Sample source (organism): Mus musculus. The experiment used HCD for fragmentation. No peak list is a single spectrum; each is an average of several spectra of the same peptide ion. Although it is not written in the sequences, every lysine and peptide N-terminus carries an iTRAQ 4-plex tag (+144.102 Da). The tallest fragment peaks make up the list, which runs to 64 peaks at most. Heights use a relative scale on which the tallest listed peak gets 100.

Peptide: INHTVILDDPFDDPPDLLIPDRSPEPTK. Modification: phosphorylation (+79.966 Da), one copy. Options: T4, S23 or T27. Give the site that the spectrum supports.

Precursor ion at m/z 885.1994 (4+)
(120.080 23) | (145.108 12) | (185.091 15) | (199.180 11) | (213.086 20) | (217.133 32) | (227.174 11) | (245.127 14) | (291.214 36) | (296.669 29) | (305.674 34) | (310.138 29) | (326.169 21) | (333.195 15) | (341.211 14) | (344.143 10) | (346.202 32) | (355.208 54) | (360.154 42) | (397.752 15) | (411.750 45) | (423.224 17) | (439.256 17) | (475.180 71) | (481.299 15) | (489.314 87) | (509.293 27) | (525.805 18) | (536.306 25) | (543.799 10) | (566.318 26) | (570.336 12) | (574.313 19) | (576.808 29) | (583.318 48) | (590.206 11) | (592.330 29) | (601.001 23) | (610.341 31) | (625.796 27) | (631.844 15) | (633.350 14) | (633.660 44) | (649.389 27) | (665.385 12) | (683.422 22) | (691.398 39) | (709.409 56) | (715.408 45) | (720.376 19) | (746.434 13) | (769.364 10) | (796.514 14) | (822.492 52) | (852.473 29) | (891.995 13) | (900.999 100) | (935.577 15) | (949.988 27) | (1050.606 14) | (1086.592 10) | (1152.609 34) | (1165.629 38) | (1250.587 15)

Ion(s) y3 at 489.314 and y5 at 715.408: match for S23, no match for T27. Checked against b9++ at 583.318, b5 at 709.409 and b6 at 822.492: S23 fits, no fit for T4. The site turns out to be S23: INHTVILDDPFDDPPDLLIPDRS[+79.9663]PEPTK.

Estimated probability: 99%
Peak identities: 120.08 immonium F; 145.11 tag ion; 185.09 int. DP-CO; 199.18 int. IL-CO; 213.09 int. DP; 217.13 int. PF-CO; 227.17 int. IL; 245.13 int. PF; 291.21 y1; 296.67 b4-H2O++; 305.67 b4++; 310.14 int. DPP; 326.17 int. PDL; 344.14 int. LDD; 346.20 b5-H2O++; 355.21 b5++; 360.15 int. DPF; 411.75 b6++; 423.22 int. PPDL; 439.26 int. PDLL; 475.18 int. DDPF; 481.30 a3; 489.31 y3; 509.29 b3; 525.81 b8++; 536.31 int. PPDLL; 574.31 b9-H2O++; 576.81 y9-H3PO4++; 583.32 b9++; 592.33 b4-H2O; 610.34 b4; 625.80 y9++; 631.84 b10++; 633.35 y10-H3PO4++; 633.66 y15+++; 649.39 int. PPDLLI; 691.40 b5-H2O; 709.41 b5; 715.41 y5; 746.43 y12-H3PO4++; 822.49 b6; 852.47 y14-H3PO4++; 901.00 y15-H3PO4++; 935.58 b7; 949.99 y15++; 1050.61 b8; 1152.61 y9-H3PO4; 1165.63 b9; 1250.59 y9